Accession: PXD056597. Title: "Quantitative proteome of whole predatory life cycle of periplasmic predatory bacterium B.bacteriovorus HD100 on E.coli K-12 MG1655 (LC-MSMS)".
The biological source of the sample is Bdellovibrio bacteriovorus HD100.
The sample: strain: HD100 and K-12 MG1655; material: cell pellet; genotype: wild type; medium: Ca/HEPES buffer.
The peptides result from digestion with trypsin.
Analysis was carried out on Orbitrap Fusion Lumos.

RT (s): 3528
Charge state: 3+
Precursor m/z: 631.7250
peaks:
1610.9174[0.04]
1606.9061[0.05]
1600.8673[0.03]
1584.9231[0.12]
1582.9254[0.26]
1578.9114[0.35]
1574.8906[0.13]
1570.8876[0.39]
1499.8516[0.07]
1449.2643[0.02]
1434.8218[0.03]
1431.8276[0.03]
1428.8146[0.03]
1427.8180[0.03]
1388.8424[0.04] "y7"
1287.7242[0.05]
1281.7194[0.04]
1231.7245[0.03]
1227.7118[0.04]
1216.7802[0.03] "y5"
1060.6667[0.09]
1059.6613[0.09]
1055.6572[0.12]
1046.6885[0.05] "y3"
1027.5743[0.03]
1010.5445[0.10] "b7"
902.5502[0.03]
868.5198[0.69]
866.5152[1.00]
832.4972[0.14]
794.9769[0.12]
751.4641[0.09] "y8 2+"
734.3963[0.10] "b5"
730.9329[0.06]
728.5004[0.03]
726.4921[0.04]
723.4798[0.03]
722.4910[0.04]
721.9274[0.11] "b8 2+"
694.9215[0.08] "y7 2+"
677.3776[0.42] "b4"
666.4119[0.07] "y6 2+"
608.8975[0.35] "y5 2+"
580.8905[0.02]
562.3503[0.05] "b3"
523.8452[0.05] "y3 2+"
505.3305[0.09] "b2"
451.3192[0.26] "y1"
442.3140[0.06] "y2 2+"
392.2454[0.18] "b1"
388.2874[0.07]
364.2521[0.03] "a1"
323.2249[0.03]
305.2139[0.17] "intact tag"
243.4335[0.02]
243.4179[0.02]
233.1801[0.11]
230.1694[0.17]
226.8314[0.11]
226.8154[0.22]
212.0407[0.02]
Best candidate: [+304.2071]-SLGDGLYK[+304.2071]K[+304.2071]
Confidence in the match: firm
Other candidates: none in contention
Formula: C68[13C]21H148N14[15N]6O23
Source protein: Highly similar to B. subtilis Jag protein (jag, Q6MGL4)
Precursor neutral mass: 1892.153 Da
Stretches of unproven order: none